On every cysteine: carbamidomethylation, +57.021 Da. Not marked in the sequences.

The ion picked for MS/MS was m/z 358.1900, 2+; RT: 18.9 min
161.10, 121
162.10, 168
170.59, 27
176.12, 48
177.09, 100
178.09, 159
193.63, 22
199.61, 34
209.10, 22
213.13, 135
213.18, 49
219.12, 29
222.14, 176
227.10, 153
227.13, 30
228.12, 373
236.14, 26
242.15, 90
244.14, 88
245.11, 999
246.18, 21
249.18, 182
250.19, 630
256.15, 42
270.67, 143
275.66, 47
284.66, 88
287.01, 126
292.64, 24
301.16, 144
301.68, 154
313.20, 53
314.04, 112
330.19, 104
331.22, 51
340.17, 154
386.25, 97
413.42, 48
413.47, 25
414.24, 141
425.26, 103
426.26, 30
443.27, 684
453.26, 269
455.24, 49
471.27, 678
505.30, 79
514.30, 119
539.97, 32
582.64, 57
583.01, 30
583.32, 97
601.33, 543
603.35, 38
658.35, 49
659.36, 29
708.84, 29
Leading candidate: GGSRLPE (very high, 99%)
Formula: C29H50N10O11 | Error: -0.8 ppm | Intensity explained: 53% | Order taken from the database: R4-L5
Marked peaks: 170.59 b4-18^2; 227.10 y2-18; 227.13 b5-18^2; 236.14 b5^2; 244.14 int. SR; 245.11 y2; 275.66 b6-18^2; 284.66 b6^2; 301.16 int. GSR; 340.17 b4-18; 414.24 int. GSRL; 443.27 a5; 453.26 b5-18; 471.27 b5; 514.30 y4; 583.32 y5-18; 601.33 y5; 658.35 y6

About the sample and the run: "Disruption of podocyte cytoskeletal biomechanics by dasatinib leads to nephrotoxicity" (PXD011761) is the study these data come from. Taxon: Mus musculus. Proteins were digested with trypsin. Instrument | Q Exactive.